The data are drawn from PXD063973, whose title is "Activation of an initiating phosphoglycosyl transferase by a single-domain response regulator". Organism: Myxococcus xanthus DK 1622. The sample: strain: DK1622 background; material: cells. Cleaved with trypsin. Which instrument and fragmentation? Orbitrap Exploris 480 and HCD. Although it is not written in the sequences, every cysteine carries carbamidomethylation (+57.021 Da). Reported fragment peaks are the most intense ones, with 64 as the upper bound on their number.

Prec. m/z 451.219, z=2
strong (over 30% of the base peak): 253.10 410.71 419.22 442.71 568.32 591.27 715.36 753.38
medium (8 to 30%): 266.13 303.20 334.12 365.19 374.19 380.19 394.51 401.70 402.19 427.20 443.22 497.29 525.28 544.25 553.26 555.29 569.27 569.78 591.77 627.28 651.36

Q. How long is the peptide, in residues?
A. Length: 8 residues.

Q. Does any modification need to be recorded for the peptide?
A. Yes, record oxidation on M2.

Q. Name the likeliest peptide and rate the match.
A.
* WM(+15.99)AGHVGK [0.98]

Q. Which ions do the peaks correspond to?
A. y(6) 568.32, parent-NH3²⁺ 442.71, y(7) 715.36, parent-CH4SO²⁺ 419.22, y(7)-CH4SO 651.36, int(AGHV) 365.19, y(3) 303.20, b(2) 334.12, int(AGH) 266.13, y(5) 497.29

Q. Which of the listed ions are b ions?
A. b2.